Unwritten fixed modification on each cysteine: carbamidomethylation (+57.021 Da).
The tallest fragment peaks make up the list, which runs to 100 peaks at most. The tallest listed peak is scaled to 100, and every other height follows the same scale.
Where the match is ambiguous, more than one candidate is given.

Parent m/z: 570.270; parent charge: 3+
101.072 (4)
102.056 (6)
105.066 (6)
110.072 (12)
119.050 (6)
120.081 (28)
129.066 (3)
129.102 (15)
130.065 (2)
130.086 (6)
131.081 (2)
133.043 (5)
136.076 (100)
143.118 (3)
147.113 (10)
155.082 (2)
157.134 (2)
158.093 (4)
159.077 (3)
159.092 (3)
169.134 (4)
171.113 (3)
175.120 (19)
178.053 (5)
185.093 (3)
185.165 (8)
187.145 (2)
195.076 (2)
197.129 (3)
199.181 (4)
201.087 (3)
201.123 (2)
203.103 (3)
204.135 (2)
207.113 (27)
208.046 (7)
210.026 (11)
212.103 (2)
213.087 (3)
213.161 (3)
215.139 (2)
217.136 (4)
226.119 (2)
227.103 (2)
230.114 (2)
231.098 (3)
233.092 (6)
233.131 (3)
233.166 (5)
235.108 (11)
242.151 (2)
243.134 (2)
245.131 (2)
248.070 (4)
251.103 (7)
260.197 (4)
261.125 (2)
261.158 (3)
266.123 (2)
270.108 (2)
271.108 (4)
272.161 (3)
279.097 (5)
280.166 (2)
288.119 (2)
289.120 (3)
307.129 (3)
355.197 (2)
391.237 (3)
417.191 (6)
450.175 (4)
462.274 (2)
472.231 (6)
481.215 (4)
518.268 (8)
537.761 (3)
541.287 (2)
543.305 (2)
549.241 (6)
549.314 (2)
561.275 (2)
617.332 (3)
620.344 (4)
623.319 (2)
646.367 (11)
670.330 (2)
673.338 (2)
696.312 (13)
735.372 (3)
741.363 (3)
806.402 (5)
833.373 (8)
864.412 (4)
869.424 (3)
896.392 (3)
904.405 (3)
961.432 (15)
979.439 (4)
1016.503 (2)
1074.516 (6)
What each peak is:
ion	m/z
y1	175.120
y3	450.175
y4	549.241
y5	696.312
y6	833.373
y6++	417.191
y7	904.405
y8	961.432
y8++	481.215
y9	1074.516
y9++	537.761
y12++	673.338
b2	235.108
y1-NH3	158.093
y4-H2O++	266.123
a2	207.113
int GA-CO	101.072
int GA	129.066
int TG-CO	131.081
int GL-CO	143.118
int TG	159.077
int GL	171.113
int AE	201.087
int ET-CO	203.103
int ET-H2O	213.087
int ET	231.098
int LGA	242.151
int ETG-H2O	270.108
int TGL	272.161
int ETG	288.119
immonium E	102.056
immonium H	110.072
immonium F	120.081
immonium C(cam)	133.043
immonium Y	136.076
Best candidate: YAETGLLGAHFVCDR - fairly high, 90%
Modifications: only the fixed ones | Backbone bonds with an ion: 10 of 14 | Protein's organism: Homo sapiens | Neutral mass: 1707.788 Da | Residues the ladder does not order: Y1-A2, T4-L6, C13-D14

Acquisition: This sample is of Homo sapiens origin. Experimental condition: material: ejaculated spermatozoa. Spectra were acquired by HCD fragmentation.